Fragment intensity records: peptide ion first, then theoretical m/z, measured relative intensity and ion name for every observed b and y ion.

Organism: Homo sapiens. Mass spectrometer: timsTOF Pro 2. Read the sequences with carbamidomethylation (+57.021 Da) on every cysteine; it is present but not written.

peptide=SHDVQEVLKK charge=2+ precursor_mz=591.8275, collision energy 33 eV
340.125(70.9) b3
439.194(81.7) b4
696.295(100.0) b6
843.530(43.2) y7
908.447(73.6) b8
958.557(72.9) y8

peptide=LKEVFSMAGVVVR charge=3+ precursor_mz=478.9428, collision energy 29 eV
274.187(23.1) y2
371.229(43.9) b3
373.256(55.7) y3
418.223(6.8) b7^2+
470.297(19.5) b4
472.324(18.4) y4
529.346(100.0) y5
600.383(84.7) y6
617.366(15.2) b5
704.398(26.4) b6
731.423(24.0) y7
818.455(18.6) y8
835.438(12.9) b7
906.475(11.8) b8
963.497(8.0) b9
965.524(6.4) y9
1064.592(6.0) y10

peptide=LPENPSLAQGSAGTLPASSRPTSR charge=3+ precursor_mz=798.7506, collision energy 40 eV
340.187(100.0) b3
454.230(73.1) b4
460.251(57.9) y4
586.823(52.6) y11^2+
638.314(43.7) b6
786.908(64.2) y16^2+
822.427(63.1) y17^2+
822.436(76.9) b8
878.969(60.0) y18^2+
971.011(64.7) y20^2+
1007.516(66.8) b10
1028.032(46.3) y21^2+
1092.554(65.8) y22^2+

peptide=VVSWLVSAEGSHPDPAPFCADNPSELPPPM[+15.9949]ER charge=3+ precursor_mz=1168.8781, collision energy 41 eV
472.255(27.1) b4
584.787(64.3) y10^2+
585.340(55.1) b5
684.408(59.2) b6
742.355(87.7) y6
842.477(67.9) b8
855.439(34.7) y7
971.520(36.2) b9
1020.961(68.9) y18^2+
1028.541(49.5) b10
1071.514(50.5) y9
1127.001(78.6) y20^2+
1168.567(100.0) y10
1169.034(42.4) b22^2+
1282.610(17.3) y11
1325.598(85.7) b25^2+
1382.140(63.3) b26^2+

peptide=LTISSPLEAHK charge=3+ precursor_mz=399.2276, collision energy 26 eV
284.172(100.0) y2
347.698(86.0) y6^2+
355.209(13.9) y3
391.214(95.2) y7^2+
434.730(70.1) y8^2+
484.251(45.8) y4
491.272(68.1) y9^2+
502.287(56.2) b5
597.336(38.6) y5
599.340(79.7) b6
694.388(46.2) y6
781.420(43.0) y7
868.452(41.4) y8

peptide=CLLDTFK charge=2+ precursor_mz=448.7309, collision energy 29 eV
274.122(35.6) b2
294.181(32.5) y2
387.206(52.0) b3
395.229(38.7) y3
502.233(40.5) b4
510.256(51.4) y4
603.281(7.0) b5
623.340(100.0) y5
736.424(43.9) y6

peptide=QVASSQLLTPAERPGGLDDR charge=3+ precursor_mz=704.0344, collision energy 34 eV
228.134(29.1) b2
507.752(37.9) y9^2+
591.797(63.2) y11^2+
642.321(40.6) y12^2+
698.863(100.0) y13^2+
714.378(28.9) b7
729.353(31.0) y7
755.405(27.7) y14^2+
819.434(31.0) y15^2+
862.950(32.0) y16^2+
906.466(36.3) y17^2+
941.984(31.7) y18^2+
991.519(21.2) y19^2+
1182.586(15.5) y11

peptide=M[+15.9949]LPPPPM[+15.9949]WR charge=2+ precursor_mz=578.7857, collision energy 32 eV
358.180(60.9) b3
605.286(58.4) y4
702.339(71.2) y5
799.392(100.0) y6
896.445(71.2) y7

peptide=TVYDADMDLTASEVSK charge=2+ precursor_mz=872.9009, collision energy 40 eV
234.145(7.8) y2
549.288(55.3) y5
620.325(100.0) y6
665.278(93.3) b6
721.373(20.7) y7
911.345(50.8) b8
949.484(51.4) y9
1125.477(62.5) b10
1195.551(67.6) y11
1266.588(62.5) y12
1381.615(21.8) y13
1544.678(31.8) y14

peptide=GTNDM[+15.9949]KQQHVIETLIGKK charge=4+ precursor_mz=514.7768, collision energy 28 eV
273.119(46.9) b3
332.229(90.4) y3
445.313(67.4) y4
460.201(100.0) b8^2+
500.824(52.6) y9^2+
528.730(70.0) b9^2+
558.397(56.1) y5
578.264(94.8) b10^2+
634.806(80.0) b11^2+
659.445(50.9) y6
699.328(48.7) b12^2+
749.851(88.3) b13^2+
788.488(46.5) y7
806.393(20.9) b14^2+
901.572(33.5) y8
919.394(42.2) b8

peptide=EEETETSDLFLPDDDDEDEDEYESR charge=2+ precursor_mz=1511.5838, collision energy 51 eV
388.135(49.4) b3
554.257(100.0) y4
618.225(100.0) b5
798.326(75.6) y6
1034.416(42.1) b9
1181.484(44.5) b10
1294.568(65.9) b11